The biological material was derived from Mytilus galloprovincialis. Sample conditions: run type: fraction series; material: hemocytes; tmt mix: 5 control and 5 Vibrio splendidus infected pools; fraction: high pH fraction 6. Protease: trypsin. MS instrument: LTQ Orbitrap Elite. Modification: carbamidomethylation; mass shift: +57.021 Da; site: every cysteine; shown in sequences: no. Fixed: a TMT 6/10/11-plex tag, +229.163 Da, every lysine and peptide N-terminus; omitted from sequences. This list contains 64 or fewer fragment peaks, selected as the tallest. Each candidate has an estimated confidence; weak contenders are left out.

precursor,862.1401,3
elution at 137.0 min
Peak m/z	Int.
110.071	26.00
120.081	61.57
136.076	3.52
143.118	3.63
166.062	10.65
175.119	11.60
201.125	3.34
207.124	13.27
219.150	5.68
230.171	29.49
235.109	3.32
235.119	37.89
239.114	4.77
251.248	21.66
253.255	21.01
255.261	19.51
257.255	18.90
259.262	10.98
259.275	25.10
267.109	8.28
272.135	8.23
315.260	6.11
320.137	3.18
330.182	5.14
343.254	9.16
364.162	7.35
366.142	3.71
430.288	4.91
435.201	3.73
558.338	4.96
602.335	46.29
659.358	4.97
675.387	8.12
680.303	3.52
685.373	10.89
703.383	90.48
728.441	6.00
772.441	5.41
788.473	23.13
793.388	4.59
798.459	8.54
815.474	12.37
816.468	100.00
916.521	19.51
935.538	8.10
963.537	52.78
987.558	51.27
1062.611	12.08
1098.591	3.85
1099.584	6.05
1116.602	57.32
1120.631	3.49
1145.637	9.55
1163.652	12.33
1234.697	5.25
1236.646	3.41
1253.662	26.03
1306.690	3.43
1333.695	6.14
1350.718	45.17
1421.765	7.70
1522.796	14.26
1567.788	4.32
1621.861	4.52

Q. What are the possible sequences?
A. ISGDTIFVTAPHEATSGIIGVNR, probability 0.99

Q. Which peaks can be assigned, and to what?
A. 110.071 -> H immonium | 120.081 -> F immonium | 175.119 -> y1 | 201.125 -> internal VT | 207.124 -> internal PH-CO | 230.171 -> whole tag | 235.119 -> internal PH | 239.114 -> internal HE-CO | 267.109 -> internal HE | 272.135 -> y2-NH3 | 315.260 -> a1 | 343.254 -> b1 | 364.162 -> internal PHE | 430.288 -> b2 | 435.201 -> internal APHE | 558.338 -> y5 | 602.335 -> b4 | 675.387 -> a5 | 685.373 -> b5-H2O | 703.383 -> b5 | 728.441 -> y7 | 788.473 -> a6 | 798.459 -> b6-H2O | 815.474 -> y8 | 816.468 -> b6 | 916.521 -> y9 | 935.538 -> a7 | 963.537 -> b7 | 987.558 -> y10 | 1062.611 -> b8 | 1098.591 -> y11-H2O | 1099.584 -> y11-NH3 | 1116.602 -> y11 | 1145.637 -> b9-H2O | 1163.652 -> b9 | 1234.697 -> b10 | 1253.662 -> y12 | 1333.695 -> y13-NH3 | 1350.718 -> y13 | 1522.796 -> y15 | 1621.861 -> y16

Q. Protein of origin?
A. Clathrin heavy chain (MGAL_10B026917, A0A8B6GYC9), residues 304 to 326.

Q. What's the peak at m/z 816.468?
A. The annotation at m/z 816.468 is b6, which stands for the first 6 residues (ISGDTI), charge 1+.

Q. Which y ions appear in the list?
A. y1, y5, y7, y8, y9, y10, y11, y12, y13, y15 and y16.

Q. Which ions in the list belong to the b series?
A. b1, b2, b4, b5, b6, b7, b8, b9 and b10.